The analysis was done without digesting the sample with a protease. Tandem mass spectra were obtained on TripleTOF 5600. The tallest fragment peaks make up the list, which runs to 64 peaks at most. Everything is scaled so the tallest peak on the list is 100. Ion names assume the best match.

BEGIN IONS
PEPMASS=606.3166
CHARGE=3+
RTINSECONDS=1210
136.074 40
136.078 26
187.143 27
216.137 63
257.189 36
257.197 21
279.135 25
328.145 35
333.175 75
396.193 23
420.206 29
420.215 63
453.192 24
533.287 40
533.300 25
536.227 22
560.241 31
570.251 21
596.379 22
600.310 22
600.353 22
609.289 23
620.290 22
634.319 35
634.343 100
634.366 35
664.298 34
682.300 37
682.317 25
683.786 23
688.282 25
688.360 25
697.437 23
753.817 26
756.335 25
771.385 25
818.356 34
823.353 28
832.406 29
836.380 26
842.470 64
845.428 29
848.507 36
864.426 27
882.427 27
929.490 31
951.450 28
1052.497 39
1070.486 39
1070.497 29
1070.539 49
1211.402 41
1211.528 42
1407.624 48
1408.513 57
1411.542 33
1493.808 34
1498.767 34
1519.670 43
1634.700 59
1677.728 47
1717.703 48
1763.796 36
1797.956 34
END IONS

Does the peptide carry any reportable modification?
No.

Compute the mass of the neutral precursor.
The m/z less the proton mass (1.00728), all multiplied by 3, is 1815.928 Da.

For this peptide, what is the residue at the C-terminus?
It is aspartate (D).

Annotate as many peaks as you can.
Y immonium (136.074) | a2 (216.137) | y3 (333.175) | y4 (420.206) | y5 (533.287) | parent-H2O+++ (600.310) | b12-NH3++ (634.319) | y6 (634.343) | b6-H2O (664.298) | b6 (682.300) | y16-NH3++ (836.380) | b8-H2O (864.426) | b8 (882.427) | b9-H2O (951.450) | b10-H2O (1052.497) | b10 (1070.497)

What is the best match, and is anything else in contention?
KDSTYSLSSTLTLSKAD, probability 99%

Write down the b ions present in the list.
b6, b8 and b10.

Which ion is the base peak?
Assignment for m/z 634.343: y6, i.e. the last 6 residues (TLSKAD), charge 1+.